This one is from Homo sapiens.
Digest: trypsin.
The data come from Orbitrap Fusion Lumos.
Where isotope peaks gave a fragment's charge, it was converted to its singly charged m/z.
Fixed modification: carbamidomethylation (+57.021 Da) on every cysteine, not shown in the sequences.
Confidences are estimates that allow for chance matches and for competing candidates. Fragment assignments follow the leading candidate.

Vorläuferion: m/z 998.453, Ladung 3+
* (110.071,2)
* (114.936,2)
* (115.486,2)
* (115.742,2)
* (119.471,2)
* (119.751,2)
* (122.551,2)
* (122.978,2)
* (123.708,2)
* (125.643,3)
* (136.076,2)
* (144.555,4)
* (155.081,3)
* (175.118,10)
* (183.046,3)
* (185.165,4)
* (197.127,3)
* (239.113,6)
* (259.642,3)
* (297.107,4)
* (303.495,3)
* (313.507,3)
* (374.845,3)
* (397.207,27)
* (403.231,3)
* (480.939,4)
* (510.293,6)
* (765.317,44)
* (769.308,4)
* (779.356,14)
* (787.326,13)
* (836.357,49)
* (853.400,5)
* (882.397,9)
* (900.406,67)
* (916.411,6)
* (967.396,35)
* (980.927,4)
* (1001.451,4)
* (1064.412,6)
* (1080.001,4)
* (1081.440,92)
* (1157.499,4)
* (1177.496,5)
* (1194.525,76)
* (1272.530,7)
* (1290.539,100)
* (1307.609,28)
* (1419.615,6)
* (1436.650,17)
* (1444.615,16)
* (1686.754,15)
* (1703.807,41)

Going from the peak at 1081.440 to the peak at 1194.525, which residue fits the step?
It works out to 113.085, which fits leucine or isoleucine (L/I) (residue mass 113.084).

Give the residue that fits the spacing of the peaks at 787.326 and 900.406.
A residue mass of 113.084, that of leucine or isoleucine (L/I), matches the observed gap of 113.080.

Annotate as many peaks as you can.
175.118 [y1] | 403.231 [y3] | 765.317 [y6] | 836.357 [y7] | 967.396 [y8] | 1081.440 [y9] | 1194.525 [y10] | 1307.609 [y11] | 1436.650 [y12] | 1703.807 [y15] | 239.113 [b2] | 787.326 [b8] | 900.406 [b9] | 1001.451 [b10] | 1290.539 [b13] | 1444.615 [b15] | 779.356 [b16++] | 1686.754 [b17] | 1064.412 [y9-NH3] | 1177.496 [y10-NH3] | 1419.615 [y12-NH3] | 769.308 [b8-H2O] | 882.397 [b9-H2O] | 1157.499 [b12-H2O] | 1272.530 [b13-H2O] | 155.081 [int. PG] | 397.207 [int. PGLE] | 510.293 [int. PGLEI] | 110.071 [imm. H]

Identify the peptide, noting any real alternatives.
HTSSTDGTITSSDPGLEILNMASCDLDR [secure, 99%]